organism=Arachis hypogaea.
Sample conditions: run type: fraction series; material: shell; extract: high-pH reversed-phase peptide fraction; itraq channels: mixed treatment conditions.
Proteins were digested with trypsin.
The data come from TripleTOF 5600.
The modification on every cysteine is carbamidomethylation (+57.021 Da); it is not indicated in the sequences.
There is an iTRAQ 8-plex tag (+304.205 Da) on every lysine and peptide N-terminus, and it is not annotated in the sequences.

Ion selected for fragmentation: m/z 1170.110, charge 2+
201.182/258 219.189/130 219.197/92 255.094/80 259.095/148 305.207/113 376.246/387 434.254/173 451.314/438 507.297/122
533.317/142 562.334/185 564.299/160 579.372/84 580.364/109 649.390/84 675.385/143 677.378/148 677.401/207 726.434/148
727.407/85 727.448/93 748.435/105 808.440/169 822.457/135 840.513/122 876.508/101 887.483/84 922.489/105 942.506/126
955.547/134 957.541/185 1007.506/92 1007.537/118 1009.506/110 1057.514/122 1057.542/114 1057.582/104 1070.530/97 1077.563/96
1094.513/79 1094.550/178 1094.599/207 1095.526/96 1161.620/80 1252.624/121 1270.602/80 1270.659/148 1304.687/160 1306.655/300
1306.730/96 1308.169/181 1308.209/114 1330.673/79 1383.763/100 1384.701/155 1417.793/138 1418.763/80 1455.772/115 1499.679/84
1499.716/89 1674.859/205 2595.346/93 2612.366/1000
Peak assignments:
y1 +K: 451.314
y2 +E: 580.364
y3 +F: 727.448
y4 +I: 840.513
y5 +D: 955.547
y6 +N(deam): 1070.530
y8 +FI: 1330.673
y9 +S: 1417.793
b1 +A: 376.246
b2 +M: 507.297
b3 +G: 564.299
b4 +I: 677.401
b5 +M: 808.440
b6 +N: 922.489
b7 +S: 1009.506
b10 +FIN(deam): 1384.701
b11 +D: 1499.716
y2-18: 562.334
b9-17: 1252.624
parent-17^2: 1161.620
Potential peptides:
1. AMGIMNSFIN(deam)DIFEK [high, 98%]
Monoisotopic mass: 2338.2163 Da
Observed mass: 2338.205 Da